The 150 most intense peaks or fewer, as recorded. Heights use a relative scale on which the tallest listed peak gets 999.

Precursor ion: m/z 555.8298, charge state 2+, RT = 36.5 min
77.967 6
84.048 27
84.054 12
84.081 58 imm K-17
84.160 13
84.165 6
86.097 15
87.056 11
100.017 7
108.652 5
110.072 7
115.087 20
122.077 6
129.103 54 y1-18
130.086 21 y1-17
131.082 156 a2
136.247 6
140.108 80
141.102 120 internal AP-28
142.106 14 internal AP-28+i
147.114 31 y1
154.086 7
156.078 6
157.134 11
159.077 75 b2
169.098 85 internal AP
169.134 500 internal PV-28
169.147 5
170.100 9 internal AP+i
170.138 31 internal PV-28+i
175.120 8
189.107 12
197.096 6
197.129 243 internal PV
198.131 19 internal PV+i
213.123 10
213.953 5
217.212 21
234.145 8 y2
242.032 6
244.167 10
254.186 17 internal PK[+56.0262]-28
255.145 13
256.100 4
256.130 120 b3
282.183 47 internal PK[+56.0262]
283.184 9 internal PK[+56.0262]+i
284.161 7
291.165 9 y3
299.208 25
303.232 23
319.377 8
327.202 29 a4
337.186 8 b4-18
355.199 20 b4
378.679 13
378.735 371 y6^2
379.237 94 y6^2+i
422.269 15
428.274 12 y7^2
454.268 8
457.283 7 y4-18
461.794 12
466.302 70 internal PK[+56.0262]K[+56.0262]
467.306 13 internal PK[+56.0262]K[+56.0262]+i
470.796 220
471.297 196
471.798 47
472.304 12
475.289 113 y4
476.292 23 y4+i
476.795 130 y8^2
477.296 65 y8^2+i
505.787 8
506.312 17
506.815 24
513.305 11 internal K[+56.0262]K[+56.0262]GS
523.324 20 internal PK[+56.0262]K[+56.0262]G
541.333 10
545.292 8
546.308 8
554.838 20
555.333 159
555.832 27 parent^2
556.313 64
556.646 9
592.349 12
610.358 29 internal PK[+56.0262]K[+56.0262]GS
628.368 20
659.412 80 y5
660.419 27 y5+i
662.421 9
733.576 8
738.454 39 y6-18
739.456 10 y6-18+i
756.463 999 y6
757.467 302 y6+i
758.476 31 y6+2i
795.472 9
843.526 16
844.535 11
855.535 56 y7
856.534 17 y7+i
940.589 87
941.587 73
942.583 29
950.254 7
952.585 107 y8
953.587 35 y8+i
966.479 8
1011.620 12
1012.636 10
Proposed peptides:
1. SAPVPK[+56.0262]K[+56.0262]GSK - very likely
Modifications: propionylation on K6 and propionylation on K7
Monoisotopic mass: 1109.6445 Da
Precursor mass error: +0.5 ppm
Explained intensity: 74%
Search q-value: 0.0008
Source protein: Histone H2B type 1-M (H2BC14, Q99879)
Residues: 7-16
Organism: Homo sapiens

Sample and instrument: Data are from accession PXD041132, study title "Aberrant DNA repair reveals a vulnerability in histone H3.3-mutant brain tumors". The sample was prepared from Homo sapiens. Experimental condition: strain: U2OS; material: cells (histone gel bands from total extract). Protease: trypsin. Instrument and fragmentation method: Q Exactive HF, HCD.